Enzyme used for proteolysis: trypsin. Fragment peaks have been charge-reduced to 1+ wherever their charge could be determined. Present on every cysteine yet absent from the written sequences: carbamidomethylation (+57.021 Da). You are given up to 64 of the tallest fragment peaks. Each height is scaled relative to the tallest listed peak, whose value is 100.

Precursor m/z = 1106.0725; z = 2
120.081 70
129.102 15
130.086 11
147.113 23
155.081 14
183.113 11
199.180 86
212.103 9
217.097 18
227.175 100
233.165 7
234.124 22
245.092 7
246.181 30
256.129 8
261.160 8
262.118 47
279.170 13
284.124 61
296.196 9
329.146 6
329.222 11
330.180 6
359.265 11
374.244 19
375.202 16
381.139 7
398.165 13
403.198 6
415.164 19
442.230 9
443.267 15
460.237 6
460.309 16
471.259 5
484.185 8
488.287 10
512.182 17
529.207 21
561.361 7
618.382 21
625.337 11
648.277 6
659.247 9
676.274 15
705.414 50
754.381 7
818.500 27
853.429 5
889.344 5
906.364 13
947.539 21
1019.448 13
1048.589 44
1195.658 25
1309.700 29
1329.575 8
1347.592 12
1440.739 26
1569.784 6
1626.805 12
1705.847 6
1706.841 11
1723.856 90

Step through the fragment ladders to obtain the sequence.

Neutral precursor mass: 2210.130 Da, from m/z 1106.0725 at charge 2+.

The y series goes from the C-terminus, and its starting value is water plus a proton (19.018):
y1 147.113: +128.095 = K
y2 246.181: +99.068 = V
y3 359.265: +113.084 = L/I
y4 460.309: +101.044 = T
y5 561.361: +101.052 = T
y6 618.382: +57.021 = G
y7 705.414: +87.032 = S
y8 818.500: +113.086 = L/I
y9 947.539: +129.039 = E
y10 1048.589: +101.050 = T
y11 1195.658: +147.069 = F
y12 1309.700: +114.042 = N
y13 1440.739: +131.039 = M
y14 1569.784: +129.045 = E
y15 1626.805: +57.021 = G
y16 1723.856: +97.051 = P
Last y -> MH+ (whole peptide): 487.28 = residues left unassigned

The b-ion series, read from the N-terminus, with a start of 1.007 (one proton):
b2 227.175: +226.168 = a mass that would fit L/I + L/I
b3 374.244: +147.069 = F
b4 488.287: +114.043 = N

Result: <gap 226.168>FNPGEMNFTELSGTTLVK, incomplete where a mass is shown. L = Leu or Ile.

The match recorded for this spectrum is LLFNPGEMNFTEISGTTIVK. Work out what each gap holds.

226.168 Da is LL, whose residues add up to 226.168.
Total: 2210.129 Da calculated, 2210.130 Da from the precursor.

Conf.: 0.99
Annotation:
120.081	F immonium
129.102	y1-H2O+
130.086	y1-NH3+
147.113	y1+
155.081	int. PG
199.180	a2+
212.103	int. NP
227.175	b2+
233.165	int. LF-CO
234.124	int. FN-CO
246.181	y2+
261.160	int. LF
262.118	int. FN
284.124	int. PGE
359.265	y3+
374.244	b3+
375.202	int. LFN
398.165	int. NPGE
415.164	int. PGEM
460.309	y4+
471.259	b4-NH3+
488.287	b4+
529.207	int. PGEMN
561.361	y5+
618.382	y6+
625.337	b6-NH3+
676.274	int. PGEMNF
705.414	y7+
754.381	b7-NH3+
818.500	y8+
853.429	y16-H2O++
947.539	y9+
1048.589	y10+
1195.658	y11+
1309.700	y12+
1440.739	y13+
1569.784	y14+
1626.805	y15+
1705.847	y16-H2O+
1706.841	y16-NH3+
1723.856	y16+